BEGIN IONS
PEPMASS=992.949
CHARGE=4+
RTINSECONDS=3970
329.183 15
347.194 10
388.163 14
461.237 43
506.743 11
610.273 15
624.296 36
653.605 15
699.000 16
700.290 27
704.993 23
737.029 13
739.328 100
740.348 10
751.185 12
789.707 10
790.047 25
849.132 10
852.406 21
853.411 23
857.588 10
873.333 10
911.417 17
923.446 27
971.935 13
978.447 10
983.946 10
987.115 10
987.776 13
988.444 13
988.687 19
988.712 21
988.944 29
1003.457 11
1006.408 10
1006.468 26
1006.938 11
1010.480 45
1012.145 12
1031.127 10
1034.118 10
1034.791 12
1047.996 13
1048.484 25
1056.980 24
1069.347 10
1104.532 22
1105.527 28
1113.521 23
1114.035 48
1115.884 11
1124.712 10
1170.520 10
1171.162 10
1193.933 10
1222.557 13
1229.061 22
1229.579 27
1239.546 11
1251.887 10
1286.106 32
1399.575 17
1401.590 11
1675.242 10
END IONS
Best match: unassigned
Observed mass: 3967.767 Da

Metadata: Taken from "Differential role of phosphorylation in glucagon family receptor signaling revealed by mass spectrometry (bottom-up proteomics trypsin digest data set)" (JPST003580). The sample under study is from Homo sapiens. The study asks which C-terminal tail residues of glucagon-family class B1 GPCRs (GCGR, GIPR, GLP-1R) become phosphorylated after agonist stimulation. In this bottom-up dataset, HEK293-derived cells transiently expressing FLAG-tagged GCGR or GIPR were stimulated for 10 min with 1 µM native peptide agonist or DMSO vehicle. In a further GCGR experiment, cells were treated with a biotinylated agonist or antagonist and the receptor was enriched on streptavidin. Receptors were immunoprecipitated or enriched and digested with trypsin for phosphopeptide quantification. Digestion was done with trypsin.